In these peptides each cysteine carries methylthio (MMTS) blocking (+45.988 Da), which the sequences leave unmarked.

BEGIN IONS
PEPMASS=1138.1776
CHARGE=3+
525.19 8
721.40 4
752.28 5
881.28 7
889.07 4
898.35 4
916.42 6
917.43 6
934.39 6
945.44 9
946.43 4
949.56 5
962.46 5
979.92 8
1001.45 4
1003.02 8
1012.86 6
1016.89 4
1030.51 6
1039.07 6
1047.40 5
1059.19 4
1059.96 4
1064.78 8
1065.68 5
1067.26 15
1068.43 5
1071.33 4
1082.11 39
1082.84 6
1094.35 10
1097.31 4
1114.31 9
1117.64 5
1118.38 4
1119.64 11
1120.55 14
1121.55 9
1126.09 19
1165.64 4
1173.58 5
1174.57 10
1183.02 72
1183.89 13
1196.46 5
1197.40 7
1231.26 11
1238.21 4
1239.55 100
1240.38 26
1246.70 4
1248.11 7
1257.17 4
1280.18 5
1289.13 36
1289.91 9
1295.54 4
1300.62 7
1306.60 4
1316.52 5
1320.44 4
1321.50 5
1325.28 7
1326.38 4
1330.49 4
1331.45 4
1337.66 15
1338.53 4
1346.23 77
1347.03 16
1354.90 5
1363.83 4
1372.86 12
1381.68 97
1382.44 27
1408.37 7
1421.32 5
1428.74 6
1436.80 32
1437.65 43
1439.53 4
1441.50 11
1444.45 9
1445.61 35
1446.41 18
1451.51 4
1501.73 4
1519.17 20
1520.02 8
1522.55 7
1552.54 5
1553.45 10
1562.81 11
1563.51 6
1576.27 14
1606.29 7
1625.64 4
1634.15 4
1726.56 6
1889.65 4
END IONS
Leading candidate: LSSSFQANVISDSADLSHGGIEESVENICDNK with an M+1 precursor
Posterior probability: 90%
PTMs: only the fixed ones | Explained intensity: 56% | Bond coverage: 19 of 31 | Protein match: Microtubule-associated protein futsch (BEMITA_LOCUS7537, A0A9P0C8R0) | Position in protein: 3626-3657 | Taxon: Bemisia tabaci | Precursor neutral mass: 3411.511 Da (M+1 peak) | Order not fixed by the main ion series: L1-S2, S4-F5, S11-D12, S13-A14, S17-H18, G19-E22, S24-V25, N27-I28, C29-D30, N31-K32
Annotation: 525.19 -> y4; 721.40 -> b7; 752.28 -> y6; 881.28 -> y7; 889.07 -> y16²⁺; 916.42 -> b9-H2O; 934.39 -> b9; 945.44 -> y17²⁺; 962.46 -> y8-H2O; 1003.02 -> y18²⁺; 1047.40 -> b10; 1067.26 -> y9; 1068.43 -> y9 iso1; 1082.11 -> y20²⁺; 1094.35 -> y31-H2O³⁺; 1117.64 -> b11-NH3; 1183.02 -> y22²⁺; 1196.46 -> y10; 1239.55 -> y23²⁺; 1289.13 -> y24²⁺; 1346.23 -> y25²⁺; 1372.86 -> y26-H2O²⁺; 1381.68 -> y26²⁺; 1436.80 -> y27-H2O²⁺; 1444.45 -> b28²⁺; 1445.61 -> y27²⁺; 1519.17 -> y28²⁺ or b29²⁺; 1552.54 -> y14; 1562.81 -> y29²⁺; 1576.27 -> b30²⁺; 1606.29 -> y30²⁺

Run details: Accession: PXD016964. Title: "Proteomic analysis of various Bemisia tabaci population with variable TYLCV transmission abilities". In terms of species, the sample is from Bemisia tabaci. Recorded for this sample: material: whole adult insects; medium: cotton seedlings. Proteolysis was carried out with trypsin. Acquired on LTQ Orbitrap Velos. Fragment masses are of low resolution, good to about 0.5 m/z.